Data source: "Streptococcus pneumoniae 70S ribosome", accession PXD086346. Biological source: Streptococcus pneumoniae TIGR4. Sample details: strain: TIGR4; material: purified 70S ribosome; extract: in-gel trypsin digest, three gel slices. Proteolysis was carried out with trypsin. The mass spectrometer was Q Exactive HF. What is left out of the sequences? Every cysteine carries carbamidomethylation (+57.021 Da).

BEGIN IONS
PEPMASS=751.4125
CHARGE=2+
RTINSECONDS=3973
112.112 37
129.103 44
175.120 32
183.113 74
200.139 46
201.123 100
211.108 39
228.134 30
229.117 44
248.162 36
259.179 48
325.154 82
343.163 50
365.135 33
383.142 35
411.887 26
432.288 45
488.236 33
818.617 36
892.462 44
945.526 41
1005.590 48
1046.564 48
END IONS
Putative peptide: EVNLTGEEVVALTK, 90%
Modified residues: none
Calculated mass: 1500.8035 Da
Explained intensity: 58%
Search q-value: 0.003
Source protein: GTP diphosphokinase (relA, A0A0H2UR16)
Fragment assignments: y1-H2O at 129.103, int(NL-CO) at 200.139, a2 at 201.123, b2-H2O at 211.108, int(NL) at 228.134, b2 at 229.117, y2 at 248.162, b3-H2O at 325.154, b3 at 343.163, y4 at 432.288, y9 at 945.526, y10 at 1046.564